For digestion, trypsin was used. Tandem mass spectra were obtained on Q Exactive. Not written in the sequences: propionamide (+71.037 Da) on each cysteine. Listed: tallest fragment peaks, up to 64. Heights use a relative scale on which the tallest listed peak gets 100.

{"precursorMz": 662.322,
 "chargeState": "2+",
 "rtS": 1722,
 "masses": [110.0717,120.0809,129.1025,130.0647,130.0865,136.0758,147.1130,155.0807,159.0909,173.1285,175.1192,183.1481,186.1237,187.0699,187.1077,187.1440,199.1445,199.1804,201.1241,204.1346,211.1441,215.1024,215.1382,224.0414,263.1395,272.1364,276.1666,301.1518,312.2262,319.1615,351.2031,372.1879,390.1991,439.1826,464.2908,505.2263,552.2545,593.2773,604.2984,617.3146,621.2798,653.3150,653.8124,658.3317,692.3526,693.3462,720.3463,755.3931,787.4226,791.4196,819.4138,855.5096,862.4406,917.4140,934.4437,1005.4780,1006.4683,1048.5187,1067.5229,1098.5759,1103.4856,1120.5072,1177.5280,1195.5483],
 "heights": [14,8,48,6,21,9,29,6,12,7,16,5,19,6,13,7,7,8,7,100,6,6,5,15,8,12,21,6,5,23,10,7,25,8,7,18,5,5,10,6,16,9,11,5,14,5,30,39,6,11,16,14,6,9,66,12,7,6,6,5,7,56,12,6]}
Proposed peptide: RDWYVVDADGK (confidence 0.99)
Modifications: none
Molecular formula: C59H86N16O19
Calculated monoisotopic mass: 1322.6255 Da
Share of listed intensity explained: 70%
Bond coverage: 8 of 10
Measured neutral mass: 1322.629 Da
Order not shown by the fragments: R1-D2, W3-Y4
Identified fragments: 147.11 (y1), 204.13 (y2), 319.16 (y3), 390.20 (y4), 505.23 (y5), 604.30 (y6), 272.14 (b2), 621.28 (b4), 720.35 (b5), 819.41 (b6), 934.44 (b7), 1005.48 (b8), 1120.51 (b9), 1177.53 (b10), 129.10 (y1-H2O), 130.09 (y1-NH3), 186.12 (y2-H2O), 187.11 (y2-NH3), 301.15 (y3-H2O), 372.19 (y4-H2O), 917.41 (b7-NH3), 1103.49 (b9-NH3), 692.35 (a5), 791.42 (a6), 653.32 (precursor-H2O 2+), 653.81 (precursor-NH3 2+), 187.07 (internal-DA), 199.14 (internal-VV), 215.10 (internal-VD), 263.14 (internal-YV), 136.08 (immonium Y), 159.09 (immonium W)